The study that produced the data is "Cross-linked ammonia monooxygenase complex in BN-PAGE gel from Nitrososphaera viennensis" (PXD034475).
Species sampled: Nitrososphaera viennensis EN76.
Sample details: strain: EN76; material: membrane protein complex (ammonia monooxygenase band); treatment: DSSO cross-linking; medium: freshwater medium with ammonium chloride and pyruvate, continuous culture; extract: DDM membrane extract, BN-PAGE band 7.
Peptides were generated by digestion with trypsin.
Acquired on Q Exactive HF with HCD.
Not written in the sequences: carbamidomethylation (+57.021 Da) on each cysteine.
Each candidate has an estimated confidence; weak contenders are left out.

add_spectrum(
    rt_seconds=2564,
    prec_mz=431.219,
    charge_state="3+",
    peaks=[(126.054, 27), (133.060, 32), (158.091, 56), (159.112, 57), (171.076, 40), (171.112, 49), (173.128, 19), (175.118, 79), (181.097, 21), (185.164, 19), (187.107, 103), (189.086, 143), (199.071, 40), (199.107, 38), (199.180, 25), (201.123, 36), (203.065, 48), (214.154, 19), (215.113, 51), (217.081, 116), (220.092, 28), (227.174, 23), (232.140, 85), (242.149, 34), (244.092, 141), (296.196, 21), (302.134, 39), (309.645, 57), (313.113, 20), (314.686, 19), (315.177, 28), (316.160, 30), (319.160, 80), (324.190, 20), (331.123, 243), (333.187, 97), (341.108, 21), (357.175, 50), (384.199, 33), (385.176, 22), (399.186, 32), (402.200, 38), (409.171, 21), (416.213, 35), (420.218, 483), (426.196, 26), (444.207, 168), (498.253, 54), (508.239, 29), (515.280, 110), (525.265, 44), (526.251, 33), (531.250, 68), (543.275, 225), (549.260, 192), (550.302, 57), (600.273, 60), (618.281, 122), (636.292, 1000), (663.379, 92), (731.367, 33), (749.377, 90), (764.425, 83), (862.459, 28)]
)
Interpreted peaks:
175.118	y1
232.140	y2
333.187	y3
420.218	y4
549.260	y5
636.292	y6
749.377	y7
862.459	y8
187.107	b2
302.134	b3
543.275	b5
158.091	y1-NH3
215.113	y2-NH3
315.177	y3-H2O
316.160	y3-NH3
531.250	y5-H2O
618.281	y6-H2O
309.645	y6-H2O²⁺
731.367	y7-H2O
525.265	b5-H2O
526.251	b5-NH3
159.112	a2
515.280	a5
171.076	ST-H2O internal
173.128	IS-CO internal
189.086	ST internal
199.071	SE-H2O internal
199.180	LI-CO internal
201.123	IS internal
203.065	SD internal
214.154	QL-CO internal
217.081	SE internal
227.174	LI internal
242.149	QL internal
244.092	DQ internal
313.113	SDQ-H2O internal
331.123	SDQ internal
357.175	DQL internal
444.207	SDQL internal
Proposed sequence: VSDQLISESTGR - very strong
Mods: none | Backbone bonds with an ion: 10 of 11 | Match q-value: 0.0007 | Protein: histidine kinase (NVIE_026350, A0A060HK76) | Species: Nitrososphaera viennensis | Precursor neutral mass: 1290.635 Da | Order not shown by the fragments: V1-S2